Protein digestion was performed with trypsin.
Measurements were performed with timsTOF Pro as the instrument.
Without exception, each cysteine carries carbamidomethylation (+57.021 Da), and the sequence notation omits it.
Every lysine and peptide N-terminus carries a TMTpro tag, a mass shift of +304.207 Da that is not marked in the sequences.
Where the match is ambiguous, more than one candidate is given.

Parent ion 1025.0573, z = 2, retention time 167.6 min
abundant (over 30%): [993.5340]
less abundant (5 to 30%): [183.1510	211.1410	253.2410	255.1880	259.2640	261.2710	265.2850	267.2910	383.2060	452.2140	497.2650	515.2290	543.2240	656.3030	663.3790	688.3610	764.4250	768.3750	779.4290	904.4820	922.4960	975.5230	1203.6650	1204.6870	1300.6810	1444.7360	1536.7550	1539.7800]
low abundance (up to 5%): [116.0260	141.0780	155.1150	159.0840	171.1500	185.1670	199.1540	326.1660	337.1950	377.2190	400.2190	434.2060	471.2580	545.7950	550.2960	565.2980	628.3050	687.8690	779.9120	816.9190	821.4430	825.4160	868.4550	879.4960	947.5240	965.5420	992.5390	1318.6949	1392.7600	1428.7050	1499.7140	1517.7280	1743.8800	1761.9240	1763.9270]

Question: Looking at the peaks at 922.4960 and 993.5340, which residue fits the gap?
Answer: Here the gap is 71.0380, a match for alanine (A) with its residue mass of 71.0371.

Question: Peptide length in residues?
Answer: Peptide length = 17 residues.

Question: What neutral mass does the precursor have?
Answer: That works out to 2048.100 Da: (m/z − 1.00728) × 2.

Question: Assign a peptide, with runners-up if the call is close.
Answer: NMITGTAPLDGCILVVA (99%)

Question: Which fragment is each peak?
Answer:
- 993.5340: b7
- 975.5230: b7-H2O
- 922.4960: b6
- 663.3790: b3
- 764.4250: b4
- 543.2240: PLDGC internal
- 1203.6650: b9
- 904.4820: b6-H2O
- 656.3030: PLDGCI internal
- 1300.6810: b10-H2O
- 1517.7280: b12-H2O
- 1318.6949: b10
- 821.4430: b5
- 1761.9240: b14
- 965.5420: a7
- 550.2960: b2

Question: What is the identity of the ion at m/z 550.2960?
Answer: The ion at m/z 550.2960 is b2, corresponding to the first 2 residues (NM), charge 1+.

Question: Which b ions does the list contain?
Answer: b2, b3, b4, b5, b6, b7, b9, b10 and b14.

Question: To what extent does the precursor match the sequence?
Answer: Calculated m/z 1025.0558 implies an error of +1.5 ppm.

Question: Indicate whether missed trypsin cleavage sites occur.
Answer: Missed cleavages: none.